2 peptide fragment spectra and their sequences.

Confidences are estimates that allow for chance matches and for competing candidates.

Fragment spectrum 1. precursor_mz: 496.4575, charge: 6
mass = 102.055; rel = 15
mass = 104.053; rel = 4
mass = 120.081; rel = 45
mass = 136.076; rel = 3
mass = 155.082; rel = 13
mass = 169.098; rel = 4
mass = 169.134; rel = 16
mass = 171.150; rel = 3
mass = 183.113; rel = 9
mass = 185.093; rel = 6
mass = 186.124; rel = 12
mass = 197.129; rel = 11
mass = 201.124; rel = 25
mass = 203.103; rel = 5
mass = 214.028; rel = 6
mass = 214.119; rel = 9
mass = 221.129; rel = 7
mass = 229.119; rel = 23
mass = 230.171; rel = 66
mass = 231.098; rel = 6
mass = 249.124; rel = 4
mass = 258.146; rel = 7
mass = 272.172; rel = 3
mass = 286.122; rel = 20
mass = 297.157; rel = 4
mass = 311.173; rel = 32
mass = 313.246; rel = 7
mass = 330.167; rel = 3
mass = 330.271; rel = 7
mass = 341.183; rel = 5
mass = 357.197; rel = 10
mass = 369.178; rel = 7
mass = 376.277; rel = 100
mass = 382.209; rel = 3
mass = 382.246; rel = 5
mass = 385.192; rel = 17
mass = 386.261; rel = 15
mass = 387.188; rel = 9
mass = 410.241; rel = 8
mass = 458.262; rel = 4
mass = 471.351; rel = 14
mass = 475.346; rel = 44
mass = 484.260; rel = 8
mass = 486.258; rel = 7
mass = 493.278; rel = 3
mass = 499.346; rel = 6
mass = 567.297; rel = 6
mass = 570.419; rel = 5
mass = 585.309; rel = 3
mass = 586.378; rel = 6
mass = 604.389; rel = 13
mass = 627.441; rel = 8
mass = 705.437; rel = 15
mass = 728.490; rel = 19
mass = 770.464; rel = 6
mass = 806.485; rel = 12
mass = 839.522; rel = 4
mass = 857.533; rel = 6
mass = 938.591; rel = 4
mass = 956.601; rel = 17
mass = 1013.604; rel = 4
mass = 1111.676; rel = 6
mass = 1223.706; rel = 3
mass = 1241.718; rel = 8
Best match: VETGVLK(tmt)PGMVVTFAPVNVTTEVK(tmt) (90%)
Interpreted peaks:
y1	376.277
intact tag	230.171
F immonium	120.081
y2	475.346
int PVN	311.173
a2	201.124
b2	229.119
int PGM	286.122
int PGMV	385.192
b7	956.601
int PV-28	169.134
E immonium	102.055
y4	705.437
int LK(tmt)	471.351
y3	604.389
int PG	155.082
int VN-28	186.124
y5	806.485
int PV	197.129
int VN	214.119
b4	387.188
int GVLK(tmt)	627.441
int PGMVV	484.260
int PVNV	410.241
b10	1241.718
b4-18	369.178
int TGV	258.146
b5	486.258
int TF-28	221.129
int TT-18	185.093
y3-18	586.378
int ET	231.098
int TT	203.103
int VLK(tmt)	570.419
M immonium	104.053
int TF	249.124
b7-18	938.591
a5	458.262
int AP	169.098
int APVN	382.209
b10-18	1223.706
b3	330.167
int PGMVVT	585.309

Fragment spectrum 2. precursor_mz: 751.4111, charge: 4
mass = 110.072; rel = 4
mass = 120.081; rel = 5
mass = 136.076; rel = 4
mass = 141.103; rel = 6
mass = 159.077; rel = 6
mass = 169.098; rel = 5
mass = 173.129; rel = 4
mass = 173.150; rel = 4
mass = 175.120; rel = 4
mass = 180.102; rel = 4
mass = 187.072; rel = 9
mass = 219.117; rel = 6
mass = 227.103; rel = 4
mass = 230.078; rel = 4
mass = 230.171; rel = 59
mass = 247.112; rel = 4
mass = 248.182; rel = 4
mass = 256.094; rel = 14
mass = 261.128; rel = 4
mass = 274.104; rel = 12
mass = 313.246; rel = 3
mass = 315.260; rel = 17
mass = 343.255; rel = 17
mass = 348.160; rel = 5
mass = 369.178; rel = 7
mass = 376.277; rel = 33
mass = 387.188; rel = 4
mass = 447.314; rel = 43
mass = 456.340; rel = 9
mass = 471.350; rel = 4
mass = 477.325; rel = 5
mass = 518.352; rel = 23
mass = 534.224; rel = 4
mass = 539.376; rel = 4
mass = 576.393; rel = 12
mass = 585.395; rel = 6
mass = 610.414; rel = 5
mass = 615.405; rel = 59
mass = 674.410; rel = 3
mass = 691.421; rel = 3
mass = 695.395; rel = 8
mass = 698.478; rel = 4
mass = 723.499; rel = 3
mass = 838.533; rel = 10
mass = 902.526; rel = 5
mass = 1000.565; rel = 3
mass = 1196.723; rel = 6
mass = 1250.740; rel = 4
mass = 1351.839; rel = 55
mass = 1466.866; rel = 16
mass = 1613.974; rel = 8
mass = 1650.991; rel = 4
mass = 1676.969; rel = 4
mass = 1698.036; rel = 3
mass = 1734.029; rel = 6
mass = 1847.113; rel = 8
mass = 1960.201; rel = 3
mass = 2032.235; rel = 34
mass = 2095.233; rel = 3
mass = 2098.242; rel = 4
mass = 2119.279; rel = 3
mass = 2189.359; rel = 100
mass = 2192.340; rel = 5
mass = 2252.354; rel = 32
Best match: DASLM(ox)VTNDGATILK(tmt)NIGVDNPAAK(tmt) (90%)
Interpreted peaks:
y4	615.405
intact tag	230.171
y2	447.314
y1	376.277
y3	518.352
b3-18	256.094
b3	274.104
b2	187.072
b4-18	369.178
int LK(tmt)N	585.395
a2	159.077
int SLM(ox)	348.160
int ILK(tmt)N	698.478
b4	387.188
b5	534.224
y8	1000.565
y12	1698.036

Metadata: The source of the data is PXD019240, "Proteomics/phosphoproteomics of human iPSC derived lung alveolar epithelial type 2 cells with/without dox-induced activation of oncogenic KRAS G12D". The sample originates from Homo sapiens. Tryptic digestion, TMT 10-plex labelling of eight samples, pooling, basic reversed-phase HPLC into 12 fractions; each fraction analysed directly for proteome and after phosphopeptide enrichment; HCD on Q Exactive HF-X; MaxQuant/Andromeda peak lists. Digestion enzyme: trypsin. MS/MS acquired on Q Exactive HF-X. Peaks come from MaxQuant's processed lists, in which most multiply charged fragments are given as 1+.